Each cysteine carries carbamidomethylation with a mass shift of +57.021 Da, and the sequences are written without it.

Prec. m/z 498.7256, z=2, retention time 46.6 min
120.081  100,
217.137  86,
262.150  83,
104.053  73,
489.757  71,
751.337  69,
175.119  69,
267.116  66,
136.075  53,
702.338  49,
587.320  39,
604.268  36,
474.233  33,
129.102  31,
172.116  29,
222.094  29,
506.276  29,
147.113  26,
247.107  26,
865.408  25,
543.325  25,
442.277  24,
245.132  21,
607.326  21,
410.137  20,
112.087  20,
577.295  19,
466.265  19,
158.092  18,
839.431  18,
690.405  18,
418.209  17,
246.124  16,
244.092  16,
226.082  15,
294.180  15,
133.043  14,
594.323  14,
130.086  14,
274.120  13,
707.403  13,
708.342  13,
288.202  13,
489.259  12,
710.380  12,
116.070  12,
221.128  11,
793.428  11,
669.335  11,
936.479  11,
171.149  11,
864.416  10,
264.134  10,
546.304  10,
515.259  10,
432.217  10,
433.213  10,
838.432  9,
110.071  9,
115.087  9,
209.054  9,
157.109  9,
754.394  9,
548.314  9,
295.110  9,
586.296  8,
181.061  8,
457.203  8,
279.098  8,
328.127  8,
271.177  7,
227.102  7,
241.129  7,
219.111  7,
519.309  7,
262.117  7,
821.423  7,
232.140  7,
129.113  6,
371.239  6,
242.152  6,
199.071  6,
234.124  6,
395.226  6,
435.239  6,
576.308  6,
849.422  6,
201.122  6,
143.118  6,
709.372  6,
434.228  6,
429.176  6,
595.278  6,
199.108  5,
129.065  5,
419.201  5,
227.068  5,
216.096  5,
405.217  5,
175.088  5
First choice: MYDLPDSR (99%)
Modifications: none
Elemental formula: C42H65N11O15S
Mass error: -1.6 ppm
Intensity explained: 32%
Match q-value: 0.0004
Specificity: one end was not made by the enzyme
Order not shown by the fragments: P5-D6
Fragment assignments: 175.12 (y1+), 262.15 (y2+), 474.23 (y4+), 587.32 (y5+), 702.34 (y6+), 865.41 (y7+), 433.21 (y7++), 295.11 (b2+), 410.14 (b3+), 157.11 (y1-H2O+), 158.09 (y1-NH3+), 457.20 (y4-NH3+), 267.12 (a2+), 104.05 (imm. M), 112.09 (imm. R-NH3), 129.11 (imm. R), 136.08 (imm. Y)

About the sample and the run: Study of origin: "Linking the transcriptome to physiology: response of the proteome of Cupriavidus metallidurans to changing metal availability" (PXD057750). The sample was sourced from Cupriavidus metallidurans CH34. Sample conditions: medium: Tris-buffered mineral salt medium with sodium gluconate. Peptides were generated by digestion with trypsin. Recorded with HCD fragmentation (instrument: Orbitrap Exploris 480).